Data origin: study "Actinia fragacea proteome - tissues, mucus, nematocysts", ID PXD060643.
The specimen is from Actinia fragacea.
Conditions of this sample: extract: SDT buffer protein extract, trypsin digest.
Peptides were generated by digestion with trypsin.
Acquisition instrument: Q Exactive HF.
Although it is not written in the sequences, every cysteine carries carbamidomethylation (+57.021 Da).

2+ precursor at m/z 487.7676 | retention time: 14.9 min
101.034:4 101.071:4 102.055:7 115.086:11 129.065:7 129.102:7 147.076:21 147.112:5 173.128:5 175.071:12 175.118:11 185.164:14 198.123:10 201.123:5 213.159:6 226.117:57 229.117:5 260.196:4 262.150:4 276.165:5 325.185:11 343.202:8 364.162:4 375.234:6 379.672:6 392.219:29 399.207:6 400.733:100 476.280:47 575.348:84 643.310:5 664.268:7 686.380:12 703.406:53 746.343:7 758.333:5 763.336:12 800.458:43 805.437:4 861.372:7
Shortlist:
- SSPQVTVTR (confidence 99%)
Chemical formula: C40H71N13O15
Precursor error: +1.4 ppm
Intensity explained: 80%
Backbone bonds with an ion: 7 of 8
Protein: Major antigen-like (LOC116302485, A0A6P8ILG1)
Peptide ends: one end was not made by the enzyme
Order not fixed by the main ion series: none
Interpreted peaks: 101.071 [immonium Q]; 147.076 [a2]; 173.128 [int VT-CO]; 175.071 [b2]; 175.118 [y1]; 198.123 [int PQ-CO]; 201.123 [int VT]; 226.117 [int PQ]; 276.165 [y2]; 325.185 [int PQV]; 343.202 [y6-H2O²⁺]; 375.234 [y3]; 392.219 [y7-NH3²⁺]; 400.733 [y7²⁺]; 476.280 [y4]; 575.348 [y5]; 686.380 [y6-NH3]; 703.406 [y6]; 800.458 [y7]